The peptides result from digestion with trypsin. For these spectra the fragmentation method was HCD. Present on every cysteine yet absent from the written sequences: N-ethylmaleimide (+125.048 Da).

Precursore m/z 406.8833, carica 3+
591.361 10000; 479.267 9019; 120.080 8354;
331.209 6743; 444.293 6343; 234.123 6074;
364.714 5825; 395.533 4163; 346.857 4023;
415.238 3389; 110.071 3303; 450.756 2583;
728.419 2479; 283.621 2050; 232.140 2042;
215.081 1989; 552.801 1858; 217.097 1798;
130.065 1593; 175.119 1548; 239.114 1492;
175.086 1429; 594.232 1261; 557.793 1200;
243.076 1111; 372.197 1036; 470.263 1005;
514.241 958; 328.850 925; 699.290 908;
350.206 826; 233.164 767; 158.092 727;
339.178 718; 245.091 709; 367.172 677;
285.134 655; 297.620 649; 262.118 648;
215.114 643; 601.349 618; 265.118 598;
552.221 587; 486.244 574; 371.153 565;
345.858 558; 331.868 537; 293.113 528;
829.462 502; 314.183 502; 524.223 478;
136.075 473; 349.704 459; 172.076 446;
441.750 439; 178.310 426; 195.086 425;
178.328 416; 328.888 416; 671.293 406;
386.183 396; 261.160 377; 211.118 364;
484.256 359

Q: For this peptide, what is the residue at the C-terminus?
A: Arginine, R.

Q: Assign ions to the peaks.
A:
y1+: 175.12
y2+: 232.14
y3+: 331.21
y4+: 444.29
y5+: 591.36
y6+: 728.42
y6++: 364.71
y7+: 829.46
y7++: 415.24
y8++: 450.76
y9++: 479.27
y10++: 552.80
b2+: 262.12
y1-NH3+: 158.09
y2-NH3+: 215.11
y3-NH3+: 314.18
y8-H2O++: 441.75
y9-H2O++: 470.26
b2-NH3+: 245.09
a2+: 234.12
int. TH-CO: 211.12
int. FI-CO: 233.16
int. TH: 239.11
int. FI: 261.16
int. HF: 285.13
int. GATH: 367.17
int. THF: 386.18
immonium H: 110.07
immonium F: 120.08

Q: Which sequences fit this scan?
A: NFGATHFIVGR (confidence 99%)

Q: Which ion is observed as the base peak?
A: At m/z 591.361 the ion is y5+, which denotes the last 5 residues (FIVGR), charge 1+.